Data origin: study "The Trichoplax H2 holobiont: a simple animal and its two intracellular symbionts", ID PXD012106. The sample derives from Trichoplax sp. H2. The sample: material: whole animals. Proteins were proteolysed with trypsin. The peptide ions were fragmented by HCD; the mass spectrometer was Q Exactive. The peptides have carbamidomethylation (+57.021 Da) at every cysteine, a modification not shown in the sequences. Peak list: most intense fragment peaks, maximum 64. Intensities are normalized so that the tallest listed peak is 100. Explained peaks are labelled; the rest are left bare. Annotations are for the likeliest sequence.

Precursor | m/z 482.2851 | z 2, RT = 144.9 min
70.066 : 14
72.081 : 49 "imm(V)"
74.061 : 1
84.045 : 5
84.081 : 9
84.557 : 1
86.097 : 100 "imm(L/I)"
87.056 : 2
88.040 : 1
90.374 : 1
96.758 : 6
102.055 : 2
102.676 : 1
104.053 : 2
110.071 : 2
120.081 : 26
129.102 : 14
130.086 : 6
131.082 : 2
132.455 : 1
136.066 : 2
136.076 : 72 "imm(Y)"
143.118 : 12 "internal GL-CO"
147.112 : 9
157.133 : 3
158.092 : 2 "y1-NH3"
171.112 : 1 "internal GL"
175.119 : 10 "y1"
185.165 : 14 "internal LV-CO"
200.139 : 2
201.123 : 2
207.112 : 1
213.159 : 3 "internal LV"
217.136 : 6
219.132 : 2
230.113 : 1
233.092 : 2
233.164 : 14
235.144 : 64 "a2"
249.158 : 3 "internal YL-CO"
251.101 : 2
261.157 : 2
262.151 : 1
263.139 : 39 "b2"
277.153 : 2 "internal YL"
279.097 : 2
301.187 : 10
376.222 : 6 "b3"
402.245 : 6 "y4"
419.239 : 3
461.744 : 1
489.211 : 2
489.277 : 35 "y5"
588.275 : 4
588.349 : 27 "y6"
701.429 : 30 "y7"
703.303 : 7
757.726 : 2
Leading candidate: VYLVSGGLR
Reliability: 98%
Modified residues: none; Elemental formula: C44H74N12O12; Monoisotopic mass: 962.5549 Da; Precursor mass error: +0.8 ppm; Matched intensity: 73%; Measured neutral mass: 962.556 Da; Order not shown by the fragments: V1-Y2, G6-L8